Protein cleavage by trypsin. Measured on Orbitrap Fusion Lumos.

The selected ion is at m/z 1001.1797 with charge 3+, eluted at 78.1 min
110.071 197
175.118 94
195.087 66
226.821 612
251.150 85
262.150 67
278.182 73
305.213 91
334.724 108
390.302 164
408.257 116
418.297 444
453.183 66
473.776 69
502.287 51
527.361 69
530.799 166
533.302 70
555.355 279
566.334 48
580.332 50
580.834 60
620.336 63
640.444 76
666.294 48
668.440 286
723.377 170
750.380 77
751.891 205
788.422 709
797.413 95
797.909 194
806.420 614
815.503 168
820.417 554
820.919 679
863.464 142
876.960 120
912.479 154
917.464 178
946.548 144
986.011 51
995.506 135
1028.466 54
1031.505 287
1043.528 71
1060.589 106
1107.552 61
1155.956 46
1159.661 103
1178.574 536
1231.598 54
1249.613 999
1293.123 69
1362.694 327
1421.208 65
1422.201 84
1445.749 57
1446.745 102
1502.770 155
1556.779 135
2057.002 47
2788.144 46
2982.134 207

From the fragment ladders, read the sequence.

Given a precursor m/z of 1001.1797 and a charge of 3+, the neutral mass equals 3000.517 Da.

From the C-terminus, the y series, with water plus one proton (19.018) as its origin:
y1 175.118: +156.100 = R
y2 262.150: +87.032 = S
y ion 533.302: +271.152 = a gap (residues unknown)
y ion 620.336: +87.034 = S
y ion 788.422: +168.086 = a mass that would fit A + P
y ion 917.464: +129.042 = E
y ion 1031.505: +114.041 = N
y ion 1178.574: +147.069 = F
y ion 1249.613: +71.039 = A
y ion 1362.694: +113.081 = L/I
y ion 1556.779: +194.085 = a mass that would fit G + H
From the last y ion to the intact peptide (MH+): 1444.75 = a gap (residues unknown)

The b series is read from the N-terminus and starts from a proton (1.007):
b1 418.297: +417.290 = L/I with the terminal +304.21
b2 555.355: +137.058 = H
b3 668.440: +113.085 = L/I
b4 815.503: +147.063 = F
b5 946.548: +131.045 = M
b ion 1060.589: +114.041 = possibly N, or G + G
b ion 1159.661: +99.072 = V
b ion 1445.749: +286.088 = a gap (residues unknown)
b ion 1502.770: +57.021 = G

Joining the ladders at b 1502.770 and y 1362.694: 137.07 = H

Sequence with mass gaps: (tmtpro)-LHLFM[gap 114.041]V[gap 286.088]GHLAFNE[gap 168.086]S[gap 271.152]SR. Each L may be isoleucine.

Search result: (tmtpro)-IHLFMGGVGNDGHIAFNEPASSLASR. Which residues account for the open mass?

Gap 114.041 -> GG (114.043)
Gap 286.088 -> GND (286.091)
Gap 168.086 -> PA (168.090)
Gap 271.152 -> SLA (271.153)
Total: 3000.520 Da calculated, 3000.517 Da from the precursor.

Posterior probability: 99%
Ion assignments: 175.12 = y1 | 262.15 = y2 | 533.30 = y5 | 620.34 = y6 | 788.42 = y8 | 917.46 = y9 | 1031.51 = y10 | 1178.57 = y11 | 1249.61 = y12 | 1362.69 = y13 | 750.38 = y14++ | 1556.78 = y15 | 418.30 = b1 | 555.36 = b2 | 278.18 = b2++ | 668.44 = b3 | 334.72 = b3++ | 815.50 = b4 | 408.26 = b4++ | 946.55 = b5 | 473.78 = b5++ | 502.29 = b6++ | 1060.59 = b7 | 530.80 = b7++ | 1159.66 = b8 | 580.33 = b8++ | 1445.75 = b11 | 723.38 = b11++ | 1502.77 = b12 | 751.89 = b12++ | 820.42 = b13++ | 876.96 = b14++ | 912.48 = b15++ | 986.01 = b16++ | 1107.55 = b18++ | 1231.60 = y12-H2O | 390.30 = a1 | 527.36 = a2 | 640.44 = a3 | 995.51 = p-NH3+++ | 195.09 = internal GH | 251.15 = internal HL | 110.07 = imm. H | 305.21 = whole tag | 580.83 = b8++ 13C | 820.92 = b13++ 13C